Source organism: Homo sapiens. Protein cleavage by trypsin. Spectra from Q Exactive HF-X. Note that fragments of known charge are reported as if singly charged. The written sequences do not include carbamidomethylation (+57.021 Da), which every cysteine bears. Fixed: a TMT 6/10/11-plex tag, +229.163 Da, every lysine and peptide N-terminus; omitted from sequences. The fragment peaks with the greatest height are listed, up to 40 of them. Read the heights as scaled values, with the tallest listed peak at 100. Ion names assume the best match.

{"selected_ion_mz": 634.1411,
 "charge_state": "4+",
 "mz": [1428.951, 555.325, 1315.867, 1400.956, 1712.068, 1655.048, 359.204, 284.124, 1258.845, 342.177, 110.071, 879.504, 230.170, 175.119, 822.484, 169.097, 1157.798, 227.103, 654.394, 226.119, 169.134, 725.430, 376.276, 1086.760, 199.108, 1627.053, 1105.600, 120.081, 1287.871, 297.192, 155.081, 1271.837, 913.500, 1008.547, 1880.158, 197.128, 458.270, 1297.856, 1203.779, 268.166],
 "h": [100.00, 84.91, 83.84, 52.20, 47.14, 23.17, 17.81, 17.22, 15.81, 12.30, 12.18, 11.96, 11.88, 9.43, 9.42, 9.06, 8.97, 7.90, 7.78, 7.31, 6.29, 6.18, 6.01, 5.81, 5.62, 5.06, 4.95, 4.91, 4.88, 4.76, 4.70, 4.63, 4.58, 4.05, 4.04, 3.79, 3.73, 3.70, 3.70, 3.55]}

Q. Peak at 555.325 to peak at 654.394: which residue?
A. Measured gap 99.069 versus residue mass 99.068: a match to valine (V).

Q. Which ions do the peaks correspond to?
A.
175.119	y(1) +R
359.204	y(3) +PS
458.270	y(4) +V
555.325	y(5) +P
654.394	y(6) +V
725.430	y(7) +A
822.484	y(8) +P
879.504	y(9) +G
1008.547	y(10) +E
1105.600	y(11) +P
1086.760	b(4)
1157.798	b(5) +A
1258.845	b(6) +T
1315.867	b(7) +G
1428.951	b(8) +L
1655.048	b(10) +PE
1712.068	b(11) +G
1880.158	b(13) +PA
342.177	y(3)-NH3
1297.856	b(7)-H2O
1287.871	a(7)
1400.956	a(8)
1627.053	a(10)
155.081	int. GP
169.097	int. PA
169.134	int. VP-CO
197.128	int. VP
199.108	int. PE-CO
226.119	int. GPA
227.103	int. PE
268.166	int. GLP
284.124	int. PEG
230.170	intact tag

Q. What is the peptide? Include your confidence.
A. KKAAATGLPEGPAVPVPSR
ID confidence: confident, 99%

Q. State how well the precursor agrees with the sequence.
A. The mass error is -0.3 ppm, as the calculated m/z is 634.1413.